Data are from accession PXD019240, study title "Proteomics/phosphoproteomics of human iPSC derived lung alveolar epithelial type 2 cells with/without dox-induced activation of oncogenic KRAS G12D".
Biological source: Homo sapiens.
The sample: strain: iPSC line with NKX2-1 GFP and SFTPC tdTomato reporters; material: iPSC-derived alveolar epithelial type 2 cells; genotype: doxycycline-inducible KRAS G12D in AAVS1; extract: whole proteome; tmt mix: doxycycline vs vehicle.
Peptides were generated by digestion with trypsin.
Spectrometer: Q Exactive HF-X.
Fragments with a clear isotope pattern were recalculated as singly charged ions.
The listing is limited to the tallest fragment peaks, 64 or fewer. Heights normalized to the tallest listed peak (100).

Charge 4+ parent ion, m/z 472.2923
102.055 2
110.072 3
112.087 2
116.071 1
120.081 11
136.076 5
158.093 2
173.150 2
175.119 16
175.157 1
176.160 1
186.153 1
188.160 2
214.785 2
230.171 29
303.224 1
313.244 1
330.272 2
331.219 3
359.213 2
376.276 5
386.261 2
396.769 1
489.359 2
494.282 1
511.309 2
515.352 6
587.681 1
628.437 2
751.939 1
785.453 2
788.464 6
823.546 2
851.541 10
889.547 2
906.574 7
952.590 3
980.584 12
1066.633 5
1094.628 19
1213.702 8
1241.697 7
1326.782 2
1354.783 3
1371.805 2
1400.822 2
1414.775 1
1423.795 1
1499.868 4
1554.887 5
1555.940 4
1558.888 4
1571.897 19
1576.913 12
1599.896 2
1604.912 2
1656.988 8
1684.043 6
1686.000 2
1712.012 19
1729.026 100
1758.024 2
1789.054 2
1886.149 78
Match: (+229.16)-TYK(+229.16)ENFLK(+229.16)R [99%]
Modifications: a TMT 6/10/11-plex tag on the N-terminus, a TMT 6/10/11-plex tag on K3 and a TMT 6/10/11-plex tag on K8
Error: +0.4 ppm
Matched intensity: 51%
Cleavages seen: 8 of 8
Protein match: Ubiquitin carboxyl-terminal hydrolase 39 (USP39, Q53GS9)
Location: 432-440
Observed mass: 1885.140 Da
Peak assignments:
ion	m/z
y1	175.119
y4(2+)	396.769
y5	906.574
y8	1555.940
b1	331.219
b2	494.282
b3	851.541
b4	980.584
b5	1094.628
b6	1241.697
b7	1354.783
y1-17	158.093
y2-17	515.352
y3-17	628.437
y5-17	889.547
a1	303.224
a3	823.546
a4	952.590
a5	1066.633
a6	1213.702
a7	1326.782
precursor	1886.149
imm. E	102.055
imm. R-17	112.087
imm. F	120.081
imm. Y	136.076
intact tag	230.171